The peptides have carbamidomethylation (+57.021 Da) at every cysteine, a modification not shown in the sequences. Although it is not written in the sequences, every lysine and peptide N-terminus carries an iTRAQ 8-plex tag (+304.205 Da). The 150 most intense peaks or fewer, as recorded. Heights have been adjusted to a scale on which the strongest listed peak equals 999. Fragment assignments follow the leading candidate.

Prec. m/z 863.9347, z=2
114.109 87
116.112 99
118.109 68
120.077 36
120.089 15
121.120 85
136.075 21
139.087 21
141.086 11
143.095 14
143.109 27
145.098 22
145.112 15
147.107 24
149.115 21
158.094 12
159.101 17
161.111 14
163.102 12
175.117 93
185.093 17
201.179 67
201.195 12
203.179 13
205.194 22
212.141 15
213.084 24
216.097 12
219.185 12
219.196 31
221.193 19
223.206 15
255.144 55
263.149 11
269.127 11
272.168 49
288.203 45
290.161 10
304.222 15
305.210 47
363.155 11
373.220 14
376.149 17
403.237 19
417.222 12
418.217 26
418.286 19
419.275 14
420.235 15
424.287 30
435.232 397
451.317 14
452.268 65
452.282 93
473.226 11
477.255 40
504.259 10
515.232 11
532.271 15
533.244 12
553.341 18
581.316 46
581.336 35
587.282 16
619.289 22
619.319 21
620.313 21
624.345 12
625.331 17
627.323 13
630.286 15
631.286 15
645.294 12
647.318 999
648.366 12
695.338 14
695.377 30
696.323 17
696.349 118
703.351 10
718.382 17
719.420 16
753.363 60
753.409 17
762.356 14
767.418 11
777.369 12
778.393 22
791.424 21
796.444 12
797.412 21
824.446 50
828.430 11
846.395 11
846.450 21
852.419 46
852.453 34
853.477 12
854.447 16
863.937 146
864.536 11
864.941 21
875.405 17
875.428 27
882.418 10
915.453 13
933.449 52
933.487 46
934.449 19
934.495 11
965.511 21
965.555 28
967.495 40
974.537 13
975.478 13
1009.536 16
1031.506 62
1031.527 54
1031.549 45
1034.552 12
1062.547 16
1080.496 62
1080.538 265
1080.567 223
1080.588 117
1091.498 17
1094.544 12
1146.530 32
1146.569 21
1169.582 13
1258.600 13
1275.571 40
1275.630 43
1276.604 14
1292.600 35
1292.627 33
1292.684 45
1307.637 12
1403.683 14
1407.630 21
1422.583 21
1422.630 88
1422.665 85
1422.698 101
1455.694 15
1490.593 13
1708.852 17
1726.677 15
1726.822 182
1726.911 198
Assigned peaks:
mz,ion
175.117,y(1)
272.168,y(2)
435.232,y(3)
647.318,y(5)
762.356,y(6)
875.428,y(7)
1031.506,y(9)
1146.530,y(10)
1275.571,y(11)
452.282,b(1)
581.316,b(2)
696.349,b(3)
753.363,b(4)
852.453,b(5)
965.511,b(6)
1080.538,b(7)
1292.627,b(9)
1455.694,b(10)
158.094,y(1)-NH3
255.144,y(2)-NH3
417.222,y(3)-H2O
630.286,y(5)-NH3
1062.547,b(7)-H2O
424.287,a(1)
213.084,internal DP
376.149,internal PDY
136.075,imm(Y)
305.210,whole tag
114.109,tag reporter
116.112,tag reporter
118.109,tag reporter
121.120,tag reporter
Proposed peptide: FEDGVLDPDYPR
How sure: 99%
PTMs: only the fixed ones; Elemental formula: C71[13C]7H115N18[15N]O25; Matched intensity: 47%; Bond coverage: 10 of 11; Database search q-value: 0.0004; Source protein: SMB domain-containing protein (VTN, A0ABI8A335); Residues: 221-232; Observed mass: 1725.855 Da; Residues whose order the peaks leave open: P8-D9

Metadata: Sample source (organism): Felis catus. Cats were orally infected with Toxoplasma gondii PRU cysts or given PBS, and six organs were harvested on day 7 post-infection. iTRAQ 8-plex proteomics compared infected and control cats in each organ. Sample conditions: time: 7 days post-infection. The enzyme used for digestion was trypsin. These spectra were measured on TripleTOF 5600.